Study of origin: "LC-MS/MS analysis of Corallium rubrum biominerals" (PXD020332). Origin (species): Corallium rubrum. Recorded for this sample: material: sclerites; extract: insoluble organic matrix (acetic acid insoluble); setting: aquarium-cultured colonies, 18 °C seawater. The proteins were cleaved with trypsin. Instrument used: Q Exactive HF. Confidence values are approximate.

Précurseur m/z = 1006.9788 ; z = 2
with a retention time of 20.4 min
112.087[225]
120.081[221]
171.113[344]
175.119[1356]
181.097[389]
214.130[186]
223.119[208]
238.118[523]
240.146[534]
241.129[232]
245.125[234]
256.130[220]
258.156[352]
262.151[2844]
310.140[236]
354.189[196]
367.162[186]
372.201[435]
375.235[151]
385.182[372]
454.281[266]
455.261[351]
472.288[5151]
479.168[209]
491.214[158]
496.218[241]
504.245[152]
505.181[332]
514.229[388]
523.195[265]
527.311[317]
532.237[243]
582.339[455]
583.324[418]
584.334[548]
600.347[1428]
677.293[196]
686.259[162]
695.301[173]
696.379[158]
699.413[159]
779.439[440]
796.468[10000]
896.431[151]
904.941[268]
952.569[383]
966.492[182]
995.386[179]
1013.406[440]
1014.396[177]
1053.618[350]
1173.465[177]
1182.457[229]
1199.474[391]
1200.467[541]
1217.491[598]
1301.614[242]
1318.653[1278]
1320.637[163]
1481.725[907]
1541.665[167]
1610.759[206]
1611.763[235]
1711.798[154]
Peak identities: y1 +R = 175.119 | y2 +S = 262.151 | y3 +I = 375.235 | y4 +P = 472.288 | y5 +Q = 600.347 | y6 +V = 699.413 | y7 +P = 796.468 | y8 +R = 952.569 | y9 +T = 1053.618 | y9²⁺ = 527.311 | y10²⁺ +N = 584.334 | y11 +C(+47.98) = 1318.653 | y12 +Y = 1481.725 | y13 +E = 1610.759 | y14 +T = 1711.798 | y15²⁺ +P = 904.941 | b5 = 532.237 | b6 +Y = 695.301 | b10 = 1217.491 | b13 +PVQ = 1541.665 | y2-NH3 = 245.125 | y4-H2O = 454.281 | y4-NH3 = 455.261 | y5-H2O = 582.339 | y5-NH3 = 583.324 | y7-NH3 = 779.439 | b5-H2O = 514.229 | b6-H2O = 677.293 | b10-H2O = 1199.474 | b10-NH3 = 1200.467 | a5 = 504.245 | internal GPT-H2O = 238.118 | internal TR-H2O = 240.146 | internal GPT = 256.130 | internal TR = 258.156 | internal NTR-H2O = 354.189 | internal NTR = 372.201 | internal PTEY = 491.214 | internal C(+47.98)NTR = 523.195 | immonium R-NH3 = 112.087 | immonium F = 120.081 | y13 iso1 = 1611.763
Plausible peptides: {"FGPTEYC(+47.98)NTRPVQPISR": "fairly confident, 90%"}
Modified residues: trioxidation on C7
Error: +0.4 ppm
From protein: Scleritin (I1VRM5)
Protein positions: 124-140
Order taken from the database: F1-G2